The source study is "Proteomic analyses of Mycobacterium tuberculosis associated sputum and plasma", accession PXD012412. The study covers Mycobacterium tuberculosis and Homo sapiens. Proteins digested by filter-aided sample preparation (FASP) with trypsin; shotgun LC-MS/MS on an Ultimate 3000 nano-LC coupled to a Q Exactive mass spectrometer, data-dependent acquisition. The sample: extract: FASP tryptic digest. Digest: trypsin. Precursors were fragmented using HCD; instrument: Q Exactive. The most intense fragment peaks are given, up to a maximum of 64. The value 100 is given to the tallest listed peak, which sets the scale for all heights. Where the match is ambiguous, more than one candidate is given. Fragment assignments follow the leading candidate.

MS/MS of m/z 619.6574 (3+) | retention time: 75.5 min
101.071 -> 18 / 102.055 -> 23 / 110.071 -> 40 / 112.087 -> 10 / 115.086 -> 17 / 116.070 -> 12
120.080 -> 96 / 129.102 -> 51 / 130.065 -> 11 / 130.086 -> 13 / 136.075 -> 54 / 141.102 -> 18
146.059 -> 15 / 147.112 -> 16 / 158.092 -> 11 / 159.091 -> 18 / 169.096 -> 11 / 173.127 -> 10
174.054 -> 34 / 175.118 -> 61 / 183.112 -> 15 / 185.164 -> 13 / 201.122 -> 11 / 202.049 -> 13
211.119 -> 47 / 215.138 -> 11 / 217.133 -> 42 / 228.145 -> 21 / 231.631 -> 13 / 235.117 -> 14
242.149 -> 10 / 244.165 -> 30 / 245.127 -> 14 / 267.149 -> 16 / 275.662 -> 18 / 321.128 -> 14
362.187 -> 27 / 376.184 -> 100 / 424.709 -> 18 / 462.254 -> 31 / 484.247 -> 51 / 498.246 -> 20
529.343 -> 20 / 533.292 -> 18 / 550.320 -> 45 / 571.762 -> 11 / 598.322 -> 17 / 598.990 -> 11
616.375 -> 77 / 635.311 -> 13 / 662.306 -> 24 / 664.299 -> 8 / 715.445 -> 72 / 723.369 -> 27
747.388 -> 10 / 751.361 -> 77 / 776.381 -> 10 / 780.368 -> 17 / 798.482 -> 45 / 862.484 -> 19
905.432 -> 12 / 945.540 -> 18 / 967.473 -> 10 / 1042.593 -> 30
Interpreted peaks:
101.07	immonium Q
110.07	immonium H
112.09	immonium R-NH3
120.08	immonium F
158.09	y1-NH3
159.09	immonium W
173.13	internal SL-CO
175.12	y1
183.11	internal SL-H2O
201.12	internal SL
211.12	b2-NH3
217.13	internal PF-CO
228.15	b2
231.63	b4++
235.12	internal PH
242.15	internal LQ
245.13	internal PF
267.15	b5++
376.18	b6++
424.71	b7++
462.25	b4
498.25	b8++
529.34	y4
533.29	b5
571.76	b9++
598.32	parent-CH4SO+++
616.38	y5
715.45	y6
723.37	a6
751.36	b6
776.38	b13-H2O++
798.48	y7-CH4SO
862.48	y7
1042.59	y9-CH4SO
What it could be:
* ARPHAW[Dioxidation]PFM[Oxidation]VSLQLR (prob. 90%)
Modifications: dioxidation on W6 and oxidation on M9; Formula: C84H129N25O21S; Error: -0.6 ppm; Matched intensity: 63%; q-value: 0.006; Observed mass: 1855.950 Da; Order not shown by the fragments: A1-R2, P3-H4, L12-L14